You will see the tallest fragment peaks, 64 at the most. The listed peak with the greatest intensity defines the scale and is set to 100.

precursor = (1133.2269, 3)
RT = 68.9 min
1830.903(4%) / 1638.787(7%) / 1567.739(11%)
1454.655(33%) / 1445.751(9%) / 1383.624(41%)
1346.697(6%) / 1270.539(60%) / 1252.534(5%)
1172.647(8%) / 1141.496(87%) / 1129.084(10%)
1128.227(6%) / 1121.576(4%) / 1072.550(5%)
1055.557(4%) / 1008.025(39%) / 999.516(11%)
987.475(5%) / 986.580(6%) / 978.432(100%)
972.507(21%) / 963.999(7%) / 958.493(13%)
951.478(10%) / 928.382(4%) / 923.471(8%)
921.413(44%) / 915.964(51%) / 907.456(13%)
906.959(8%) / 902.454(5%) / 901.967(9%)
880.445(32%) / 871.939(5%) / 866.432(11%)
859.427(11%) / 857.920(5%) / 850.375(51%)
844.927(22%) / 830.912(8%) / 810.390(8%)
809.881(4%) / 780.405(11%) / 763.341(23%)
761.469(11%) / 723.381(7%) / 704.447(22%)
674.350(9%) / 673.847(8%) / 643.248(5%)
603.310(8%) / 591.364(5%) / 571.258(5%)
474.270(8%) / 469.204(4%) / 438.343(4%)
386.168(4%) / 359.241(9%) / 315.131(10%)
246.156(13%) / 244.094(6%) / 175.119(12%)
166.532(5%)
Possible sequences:
1. [+43.0058]-VLGAHILGPGAGEMVNEAALALEYGASC[+57.0215]EDIAR [99%]
Mods: carbamylation on the N-terminus and carbamidomethylation on C28 | Molecular formula: C145H233N41O49S2 | Theoretical neutral mass: 3396.6442 Da | Precursor mass error: +4.3 ppm | Share of listed intensity explained: 80% | Source protein: Dihydrolipoyl dehydrogenase, mitochondrial (DLD, P09622) | Residues whose order the peaks leave open: V1-M14
Annotated peaks: 175.119 y1, 244.094 internal-NE, 246.156 y2, 315.131 internal-NEA, 359.241 y3, 386.168 internal-NEAA, 474.270 y4, 603.310 y5, 673.847 b14^2+, 674.350 b14^2+ isotope, 723.381 b15^2+, 763.341 y6, 780.405 b16^2+, 844.927 b17^2+, 850.375 y7, 871.939 b18-NH3^2+, 880.445 b18^2+, 906.959 b19-H2O^2+, 907.456 b19-NH3^2+, 915.964 b19^2+, 921.413 y8, 963.999 b20-NH3^2+, 972.507 b20^2+, 978.432 y9, 999.516 b21-NH3^2+, 1008.025 b21^2+, 1055.557 b22-H2O^2+, 1129.084 b23^2+, 1141.496 y10, 1252.534 y11-H2O, 1270.539 y11, 1346.697 b14, 1383.624 y12, 1445.751 b15, 1454.655 y13, 1567.739 y14, 1638.787 y15

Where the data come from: The specimen is from Homo sapiens. The sample: clinical group: histologically normal; time: adult; material: heart; extract: SDS-PAGE gel protein fractionation; method: gel fractionation, LTQ Orbitrap Velos; fraction: 18. Protease used: trypsin. Peptide fragmentation: HCD.